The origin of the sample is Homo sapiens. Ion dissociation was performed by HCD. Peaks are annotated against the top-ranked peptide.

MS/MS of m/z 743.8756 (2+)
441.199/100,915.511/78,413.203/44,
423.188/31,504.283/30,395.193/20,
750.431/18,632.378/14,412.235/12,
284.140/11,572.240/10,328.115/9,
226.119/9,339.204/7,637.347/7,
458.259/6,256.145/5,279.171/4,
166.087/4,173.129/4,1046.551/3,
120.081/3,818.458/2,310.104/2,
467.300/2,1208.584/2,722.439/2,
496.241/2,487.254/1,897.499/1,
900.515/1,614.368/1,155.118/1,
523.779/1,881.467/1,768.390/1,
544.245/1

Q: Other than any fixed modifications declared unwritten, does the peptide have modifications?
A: Yes. To be listed: cyclisation to pyroglutamate on the N-terminus.

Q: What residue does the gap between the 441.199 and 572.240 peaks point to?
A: The residue matching the gap of 131.041 is methionine (M), residue mass 131.040.

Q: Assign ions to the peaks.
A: y1+ (166.087), y2+ (279.171), y4+ (504.283), y5+ (632.378), y6+ (818.458), y7+ (915.511), y7++ (458.259), y8+ (1046.551), y8++ (523.779), b3+ (328.115), b4+ (441.199), b5+ (572.240), b10+ (1208.584), y4-NH3+ (487.254), b3-H2O+ (310.104), b4-H2O+ (423.188), a4+ (413.203), a5+ (544.245), int(PQ) (226.119), int(PW-CO) (256.145), int(PW) (284.140), int(PQL) (339.204), int(PWK) (412.235), int(KPQL) (467.300), int(PWKPQ) (637.347), int(PWKPQL) (750.431), immonium F (120.081)

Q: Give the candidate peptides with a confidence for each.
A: (-17.03)-QESLMPWKPQLF, probability 0.99

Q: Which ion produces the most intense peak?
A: Ion: b4+. m/z: 441.199. Corresponds to the first 4 residues (QESL), charge 1+.